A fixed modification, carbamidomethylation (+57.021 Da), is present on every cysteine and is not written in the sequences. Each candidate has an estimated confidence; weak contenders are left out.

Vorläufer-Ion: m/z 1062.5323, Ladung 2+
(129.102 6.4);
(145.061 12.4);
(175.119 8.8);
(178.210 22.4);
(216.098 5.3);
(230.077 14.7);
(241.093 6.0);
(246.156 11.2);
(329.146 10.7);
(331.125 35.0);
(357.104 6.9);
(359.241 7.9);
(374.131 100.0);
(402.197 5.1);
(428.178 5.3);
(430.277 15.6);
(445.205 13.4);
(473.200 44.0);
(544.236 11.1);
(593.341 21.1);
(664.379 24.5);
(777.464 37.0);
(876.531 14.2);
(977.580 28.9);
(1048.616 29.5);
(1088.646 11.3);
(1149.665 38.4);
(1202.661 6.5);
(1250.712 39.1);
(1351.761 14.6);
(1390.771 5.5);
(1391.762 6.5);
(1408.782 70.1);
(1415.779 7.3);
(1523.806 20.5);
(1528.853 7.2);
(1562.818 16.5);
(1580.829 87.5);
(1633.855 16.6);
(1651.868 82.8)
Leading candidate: [Acetyl]-TN[Deamidated]DVAGDGTTTATVLAYAIAR
Est. probability: 99%
Modified residues: acetylation on the N-terminus and deamidation on N2; Elemental formula: C90H146N24O35; Error: +5.6 ppm; Observed mass: 2123.050 Da
Fragment assignments:
175.119 y1
230.077 internal GDG
246.156 y2
331.125 internal GDGT
359.241 y3
430.277 y4
593.341 y5
664.379 y6
777.464 y7
876.531 y8
977.580 y9
1048.616 y10
1149.665 y11
1250.712 y12
1351.761 y13
1390.771 y14-H2O
1391.762 y14-NH3
1408.782 y14
1523.806 y15
1562.818 y16-H2O
1580.829 y16
1633.855 y17-H2O
1651.868 y17

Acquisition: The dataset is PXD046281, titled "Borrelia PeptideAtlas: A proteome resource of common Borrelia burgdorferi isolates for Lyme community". The sample was sourced from Borreliella burgdorferi. Sample conditions: run type: fraction series; strain: B31-5A4; extract: total proteome, high pH reversed-phase fractionation; fraction: fraction 3.